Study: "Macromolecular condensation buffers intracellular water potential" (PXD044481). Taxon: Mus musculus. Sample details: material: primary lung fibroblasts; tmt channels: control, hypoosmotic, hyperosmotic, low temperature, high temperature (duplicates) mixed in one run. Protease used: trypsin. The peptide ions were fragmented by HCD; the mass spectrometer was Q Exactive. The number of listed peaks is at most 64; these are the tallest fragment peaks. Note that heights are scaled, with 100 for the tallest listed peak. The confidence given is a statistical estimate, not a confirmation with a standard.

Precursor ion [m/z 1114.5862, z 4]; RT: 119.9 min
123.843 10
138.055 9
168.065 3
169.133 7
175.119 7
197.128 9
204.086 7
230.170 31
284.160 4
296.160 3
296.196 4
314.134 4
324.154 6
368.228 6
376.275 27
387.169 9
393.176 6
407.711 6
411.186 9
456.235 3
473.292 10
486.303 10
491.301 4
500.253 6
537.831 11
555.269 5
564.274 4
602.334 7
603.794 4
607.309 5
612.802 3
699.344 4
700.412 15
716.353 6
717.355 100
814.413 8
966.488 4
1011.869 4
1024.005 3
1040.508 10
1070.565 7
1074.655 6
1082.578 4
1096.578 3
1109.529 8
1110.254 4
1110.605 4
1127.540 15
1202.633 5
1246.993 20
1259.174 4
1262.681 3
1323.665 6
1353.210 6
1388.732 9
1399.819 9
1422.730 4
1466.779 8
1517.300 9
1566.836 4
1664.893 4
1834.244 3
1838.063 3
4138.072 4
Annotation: 376.28 = y1 +K[+229.1629], 491.30 = y2 +D, 1074.66 = y5 +K[+229.1629]PE, 537.83 = y5^2+, 1399.82 = y8 +PVE, 700.41 = y8^2+, 966.49 = y12^2+, 1024.01 = y13^2+ +D, 1202.63 = y14^2+ +K[+229.1629], 1259.17 = y15^2+ +L, 1353.21 = y17^2+ +ST, 1388.73 = y18^2+ +A, 1466.78 = y20^2+ +GV, 1517.30 = y21^2+ +T, 1011.87 = y21^3+, 1566.84 = y22^2+ +V, 1664.89 = y24^2+ +PV, 602.33 = b3 +[+42.0106]-SDK[+229.1629], 717.36 = b4 +D, 814.41 = b5 +P, 407.71 = b5^2+, 456.24 = b6^2+ +P, 1040.51 = b7 +E, 1127.54 = b8 +S, 564.27 = b8^2+, 612.80 = b9^2+ +P, 1323.67 = b10 +V, 1422.73 = b11 +V, 1262.68 = b20^2+, 473.29 = y2-H2O, 699.34 = b4-H2O, 1109.53 = b8-H2O, 555.27 = b8-H2O^2+, 603.79 = b9-H2O^2+, 169.13 = internal PV-CO, 197.13 = internal PV, 284.16 = internal SPV, 296.20 = internal PVV, 314.13 = internal PES, 324.15 = internal PPE, 411.19 = internal PPES, 607.31 = internal PPESPV, 230.17 = cleaved tag
Putative IDs:
* [+42.0106]-SDK[+229.1629]DPPESPVVTGVASTLK[+229.1629]DENC[+57.0215]EPVEK[+229.1629]PEDK[+229.1629] (0.99)
PTMs: acetylation on the N-terminus, a TMT 6/10/11-plex tag on K3, a TMT 6/10/11-plex tag on K19, carbamidomethylation on C23, a TMT 6/10/11-plex tag on K28 and a TMT 6/10/11-plex tag on K32 | Elemental formula: C181[13C]16H320N42[15N]4O67S | Calculated mass: 4454.3186 Da | Matched intensity: 75% | Bond coverage: 20 of 31 | Protein: Protein FAM114A2 (Fam114a2, Q8VE88) | Organism: Mus musculus | Observed mass: 4454.316 Da